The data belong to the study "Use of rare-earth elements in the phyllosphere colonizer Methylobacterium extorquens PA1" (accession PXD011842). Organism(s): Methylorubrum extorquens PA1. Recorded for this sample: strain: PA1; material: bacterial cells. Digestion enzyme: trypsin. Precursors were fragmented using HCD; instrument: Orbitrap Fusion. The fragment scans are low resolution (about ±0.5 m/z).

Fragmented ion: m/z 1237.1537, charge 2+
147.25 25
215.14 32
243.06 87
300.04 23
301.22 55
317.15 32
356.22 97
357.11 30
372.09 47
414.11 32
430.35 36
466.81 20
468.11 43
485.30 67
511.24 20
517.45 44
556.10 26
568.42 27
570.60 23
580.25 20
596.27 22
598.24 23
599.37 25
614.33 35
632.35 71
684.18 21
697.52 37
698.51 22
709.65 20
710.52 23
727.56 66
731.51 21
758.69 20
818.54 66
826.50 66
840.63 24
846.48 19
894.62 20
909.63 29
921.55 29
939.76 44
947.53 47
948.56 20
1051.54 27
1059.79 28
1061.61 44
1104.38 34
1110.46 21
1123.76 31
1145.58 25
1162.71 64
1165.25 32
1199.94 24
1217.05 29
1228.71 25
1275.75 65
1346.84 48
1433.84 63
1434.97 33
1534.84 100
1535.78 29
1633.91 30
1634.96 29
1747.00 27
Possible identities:
  IEIAN(deam)GQIVTSAITNESVDSLGLK (moderate)
  IEIANGQ(deam)IVTSAITNESVDSLGLK (very weak)
Too few site-determining ions to place the modification firmly.
Protein's organism: Methylorubrum extorquens
Annotated peaks for the first candidate:
147.25,y1
215.14,a2
243.06,b2
317.15,y3
356.22,b3
357.11,b3 iso1
430.35,y4
517.45,y5
599.37,b6
632.35,y6
710.52,b7-NH3
727.56,b7
731.51,y7
818.54,y8
840.63,b8
921.55,b9-H2O
939.76,b9
947.53,y9
948.56,y9 iso1
1059.79,y21++
1061.61,y10
1145.58,y11-NH3
1162.71,y11
1275.75,y12
1346.84,y13
1433.84,y14
1434.97,y14 iso1
1534.84,y15
1535.78,y15 iso1
1633.91,y16
1634.96,y16 iso1
1747.00,y17